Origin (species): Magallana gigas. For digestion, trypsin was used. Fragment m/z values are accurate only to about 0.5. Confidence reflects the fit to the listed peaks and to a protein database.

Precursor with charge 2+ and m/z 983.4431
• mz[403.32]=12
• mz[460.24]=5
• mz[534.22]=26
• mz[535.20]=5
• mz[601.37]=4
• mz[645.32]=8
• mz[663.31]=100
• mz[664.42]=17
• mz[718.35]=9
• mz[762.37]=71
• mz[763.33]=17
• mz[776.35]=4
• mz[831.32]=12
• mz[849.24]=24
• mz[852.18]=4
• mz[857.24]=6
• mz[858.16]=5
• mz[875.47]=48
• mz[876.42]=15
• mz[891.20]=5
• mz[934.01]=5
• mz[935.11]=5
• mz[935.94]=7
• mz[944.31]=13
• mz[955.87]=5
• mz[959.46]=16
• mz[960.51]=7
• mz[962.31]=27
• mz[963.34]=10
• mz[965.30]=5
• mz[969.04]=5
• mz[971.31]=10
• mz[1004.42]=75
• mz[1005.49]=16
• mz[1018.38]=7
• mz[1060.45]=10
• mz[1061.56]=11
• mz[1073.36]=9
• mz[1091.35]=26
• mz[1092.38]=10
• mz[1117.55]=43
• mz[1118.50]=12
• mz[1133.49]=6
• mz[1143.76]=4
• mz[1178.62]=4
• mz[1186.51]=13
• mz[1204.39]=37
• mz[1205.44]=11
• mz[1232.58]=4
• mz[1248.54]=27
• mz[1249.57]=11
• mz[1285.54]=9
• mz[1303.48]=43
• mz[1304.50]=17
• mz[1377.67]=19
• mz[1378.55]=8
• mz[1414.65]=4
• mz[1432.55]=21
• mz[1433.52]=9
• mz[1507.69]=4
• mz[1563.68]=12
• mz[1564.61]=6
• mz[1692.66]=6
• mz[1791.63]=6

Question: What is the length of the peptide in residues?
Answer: Residues: 17.

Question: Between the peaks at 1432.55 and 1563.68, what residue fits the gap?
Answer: The observed gap, 131.13, agrees with the residue mass of methionine (M), 131.04.

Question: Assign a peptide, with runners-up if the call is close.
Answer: ADASDEEMLELVEMEVR
Assignment confidence: very high, 99%

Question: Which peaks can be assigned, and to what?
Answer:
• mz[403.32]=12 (y3)
• mz[460.24]=5 (b5)
• mz[534.22]=26 (y4)
• mz[535.20]=5 (y4 isotope)
• mz[601.37]=4 (unknown)
• mz[645.32]=8 (y5-H2O)
• mz[663.31]=100 (y5)
• mz[664.42]=17 (y5 isotope)
• mz[718.35]=9 (b7)
• mz[762.37]=71 (y6)
• mz[763.33]=17 (y6 isotope)
• mz[776.35]=4 (unknown)
• mz[831.32]=12 (b8-H2O)
• mz[849.24]=24 (b8)
• mz[852.18]=4 (unknown)
• mz[857.24]=6 (unknown)
• mz[858.16]=5 (unknown)
• mz[875.47]=48 (y7)
• mz[876.42]=15 (y7 isotope)
• mz[891.20]=5 (unknown)
• mz[934.01]=5 (unknown)
• mz[935.11]=5 (unknown)
• mz[935.94]=7 (unknown)
• mz[944.31]=13 (b9-H2O)
• mz[955.87]=5 (unknown)
• mz[959.46]=16 (unknown)
• mz[960.51]=7 (unknown)
• mz[962.31]=27 (b9)
• mz[963.34]=10 (b9 isotope)
• mz[965.30]=5 (unknown)
• mz[969.04]=5 (unknown)
• mz[971.31]=10 (unknown)
• mz[1004.42]=75 (y8)
• mz[1005.49]=16 (y8 isotope)
• mz[1018.38]=7 (unknown)
• mz[1060.45]=10 (unknown)
• mz[1061.56]=11 (unknown)
• mz[1073.36]=9 (b10-H2O)
• mz[1091.35]=26 (b10)
• mz[1092.38]=10 (b10 isotope)
• mz[1117.55]=43 (y9)
• mz[1118.50]=12 (y9 isotope)
• mz[1133.49]=6 (unknown)
• mz[1143.76]=4 (unknown)
• mz[1178.62]=4 (unknown)
• mz[1186.51]=13 (b11-H2O)
• mz[1204.39]=37 (b11)
• mz[1205.44]=11 (b11 isotope)
• mz[1232.58]=4 (unknown)
• mz[1248.54]=27 (y10)
• mz[1249.57]=11 (y10 isotope)
• mz[1285.54]=9 (b12-H2O)
• mz[1303.48]=43 (b12)
• mz[1304.50]=17 (b12 isotope)
• mz[1377.67]=19 (y11)
• mz[1378.55]=8 (y11 isotope)
• mz[1414.65]=4 (b13-H2O)
• mz[1432.55]=21 (b13)
• mz[1433.52]=9 (b13 isotope)
• mz[1507.69]=4 (unknown)
• mz[1563.68]=12 (b14)
• mz[1564.61]=6 (b14 isotope)
• mz[1692.66]=6 (b15)
• mz[1791.63]=6 (b16)

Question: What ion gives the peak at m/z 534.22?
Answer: Ion: y4. m/z: 534.22. Corresponds to the last 4 residues (MEVR), charge 1+.

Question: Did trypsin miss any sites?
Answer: There are none.

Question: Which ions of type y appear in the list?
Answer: y3, y4, y5, y6, y7, y8, y9, y10 and y11.

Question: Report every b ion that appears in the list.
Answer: b5, b7, b8, b9, b10, b11, b12, b13, b14, b15 and b16.